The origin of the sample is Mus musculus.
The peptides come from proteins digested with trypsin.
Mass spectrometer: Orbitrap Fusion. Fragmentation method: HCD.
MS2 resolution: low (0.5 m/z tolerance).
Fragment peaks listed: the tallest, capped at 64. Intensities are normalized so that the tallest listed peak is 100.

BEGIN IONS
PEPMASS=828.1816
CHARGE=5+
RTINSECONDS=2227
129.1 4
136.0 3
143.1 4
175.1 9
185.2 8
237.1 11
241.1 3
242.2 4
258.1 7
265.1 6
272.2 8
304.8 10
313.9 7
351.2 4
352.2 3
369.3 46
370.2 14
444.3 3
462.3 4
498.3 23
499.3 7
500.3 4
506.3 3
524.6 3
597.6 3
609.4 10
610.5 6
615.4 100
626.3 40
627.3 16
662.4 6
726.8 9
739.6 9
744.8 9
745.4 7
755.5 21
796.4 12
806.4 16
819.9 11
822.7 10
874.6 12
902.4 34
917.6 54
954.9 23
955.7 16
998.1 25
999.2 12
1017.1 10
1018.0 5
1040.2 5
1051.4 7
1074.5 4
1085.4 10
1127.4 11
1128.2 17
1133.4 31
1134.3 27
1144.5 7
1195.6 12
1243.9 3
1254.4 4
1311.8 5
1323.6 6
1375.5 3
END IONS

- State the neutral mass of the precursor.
  Subtract 1.00728 from the m/z and multiply the result by 5: 4135.872 Da.

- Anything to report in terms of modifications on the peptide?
  Negative.

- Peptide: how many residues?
  37 residues in total.

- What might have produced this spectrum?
  TYLQQHEETPASHEKEGYHQLNAGIEGCCSGIQEPPR
Confidence in the match: 98%
Alternative assignments: none in contention

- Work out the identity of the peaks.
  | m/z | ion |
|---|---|
| 136.0 | imm. Y |
| 175.1 | y1 |
| 185.2 | y3²⁺ |
| 237.1 | a2 |
| 265.1 | b2 |
| 272.2 | y2 |
| 313.9 | y5²⁺ |
| 351.2 | y3-H2O |
| 369.3 | y3 |
| 370.2 | y3+i |
| 498.3 | y4 |
| 499.3 | y4+i |
| 506.3 | b4 |
| 609.4 | y5-NH3 |
| 626.3 | y5 |
| 627.3 | y5+i |
| 739.6 | y6 |
| 796.4 | y7 |
| 874.6 | b22³⁺ |
| 954.9 | b16²⁺ or b25³⁺ |
| 998.1 | b26³⁺ |
| 1017.1 | b27³⁺ |
| 1133.4 | b19²⁺ |
| 1243.9 | y23²⁺ |
| 1375.5 | b24²⁺ |

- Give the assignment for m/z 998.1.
  mz=998.1; ion=b26³⁺; description=the first 26 residues (TYLQQHEETPASHEKEGYHQLNAGIE), charge 3+

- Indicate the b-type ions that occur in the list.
  b2, b4, b19, b22, b24, b26 and b27.

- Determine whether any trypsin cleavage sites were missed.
  1 left uncut: after K15.